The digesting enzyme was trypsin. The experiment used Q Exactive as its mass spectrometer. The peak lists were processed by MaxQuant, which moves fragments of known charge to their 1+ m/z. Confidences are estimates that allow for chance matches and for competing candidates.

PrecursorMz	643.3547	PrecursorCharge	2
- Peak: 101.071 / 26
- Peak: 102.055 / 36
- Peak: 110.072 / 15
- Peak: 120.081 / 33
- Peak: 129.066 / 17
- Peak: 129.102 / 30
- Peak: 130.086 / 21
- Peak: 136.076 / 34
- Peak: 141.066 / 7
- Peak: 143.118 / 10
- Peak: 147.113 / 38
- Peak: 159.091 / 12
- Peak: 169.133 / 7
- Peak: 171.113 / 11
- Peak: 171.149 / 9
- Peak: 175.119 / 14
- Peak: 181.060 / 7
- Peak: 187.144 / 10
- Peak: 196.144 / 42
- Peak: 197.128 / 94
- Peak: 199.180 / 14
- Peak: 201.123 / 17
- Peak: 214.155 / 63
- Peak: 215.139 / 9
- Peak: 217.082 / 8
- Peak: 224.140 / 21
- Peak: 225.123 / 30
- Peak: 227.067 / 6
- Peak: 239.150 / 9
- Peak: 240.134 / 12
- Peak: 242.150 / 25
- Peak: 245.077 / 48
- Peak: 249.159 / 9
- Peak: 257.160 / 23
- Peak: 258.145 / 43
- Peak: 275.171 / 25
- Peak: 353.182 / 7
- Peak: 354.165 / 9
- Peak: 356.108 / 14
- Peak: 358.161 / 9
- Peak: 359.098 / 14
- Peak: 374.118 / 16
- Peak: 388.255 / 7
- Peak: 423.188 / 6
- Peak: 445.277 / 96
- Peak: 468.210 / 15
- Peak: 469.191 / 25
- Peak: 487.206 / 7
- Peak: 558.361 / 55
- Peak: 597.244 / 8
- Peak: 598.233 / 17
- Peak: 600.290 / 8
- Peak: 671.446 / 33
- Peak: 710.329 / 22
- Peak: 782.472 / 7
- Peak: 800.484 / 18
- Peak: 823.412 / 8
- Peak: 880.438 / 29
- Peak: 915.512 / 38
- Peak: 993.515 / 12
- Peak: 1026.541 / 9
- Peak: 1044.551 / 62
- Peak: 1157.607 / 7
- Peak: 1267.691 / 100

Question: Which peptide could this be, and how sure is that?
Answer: QLEDELLGLQK 0.99

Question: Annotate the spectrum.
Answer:
* 445.277 = y4
* 214.155 = a2
* 1044.551 = y9
* 558.361 = y5
* 245.077 = int. ED
* 258.145 = y2-NH3
* 915.512 = y8
* 147.113 = y1
* 102.055 = imm(E)
* 671.446 = y6
* 129.102 = y1-H2O
* 225.123 = b2-NH3
* 880.438 = b8-H2O
* 101.071 = a1
* 242.150 = b2
* 469.191 = b4-NH3
* 275.171 = y2
* 257.160 = y2-H2O
* 710.329 = b6-H2O
* 130.086 = y1-NH3
* 224.140 = b2-H2O
* 800.484 = y7
* 598.233 = b5-NH3
* 374.118 = int. EDE
* 468.210 = b4-H2O
* 356.108 = int. EDE-H2O
* 993.515 = b9-H2O
* 171.113 = int. LG
* 143.118 = int. LG-CO
* 358.161 = int. LED
* 354.165 = b3-NH3
* 1026.541 = y9-H2O
* 823.412 = b7-H2O
* 217.082 = int. ED-CO
* 388.255 = y3
* 782.472 = y7-H2O
* 487.206 = int. LEDE
* 353.182 = b3-H2O
* 227.067 = int. ED-H2O

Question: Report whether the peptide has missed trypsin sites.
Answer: Zero missed sites.